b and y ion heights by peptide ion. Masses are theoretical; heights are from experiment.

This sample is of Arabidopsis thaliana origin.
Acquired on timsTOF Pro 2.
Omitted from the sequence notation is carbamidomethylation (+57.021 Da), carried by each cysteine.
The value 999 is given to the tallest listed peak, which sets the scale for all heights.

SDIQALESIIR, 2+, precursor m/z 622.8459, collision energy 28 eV
401.287 823 y3
444.209 351 b4
488.319 823 y4
617.362 446 y5
628.330 236 b6
730.446 999 y6
801.483 621 y7
929.541 526 y8

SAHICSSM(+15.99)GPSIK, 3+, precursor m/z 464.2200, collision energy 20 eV
296.135 635 b3
444.282 435 y4
445.678 999 b8++
501.303 840 y5
648.339 686 y6
656.282 466 b6
735.371 333 y7
743.314 307 b7
822.403 266 y8
890.349 415 b8

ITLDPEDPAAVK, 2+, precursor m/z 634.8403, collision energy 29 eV
443.250 999 b4
485.308 930 y5
729.378 224 y7
826.430 689 y8
941.457 861 y9
1054.542 413 y10

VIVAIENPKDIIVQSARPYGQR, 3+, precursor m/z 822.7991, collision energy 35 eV
312.228 656 b3
383.265 801 b4
496.349 505 b5
620.315 505 y5
625.392 395 b6
739.435 523 b7
864.481 540 y15++
921.503 604 y16++
986.024 999 y17++
1042.566 709 y18++
1078.085 296 y19++
1127.619 621 y20++
1274.696 378 y11

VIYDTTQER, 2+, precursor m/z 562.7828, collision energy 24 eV
213.160 503 b2
533.268 342 y4
592.298 496 b5
634.315 384 y5
749.342 636 y6
912.406 999 y7
1025.490 370 y8

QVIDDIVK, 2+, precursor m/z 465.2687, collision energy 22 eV
341.218 474 b3
474.292 288 y4
589.319 999 y5
702.403 316 y6
801.472 559 y7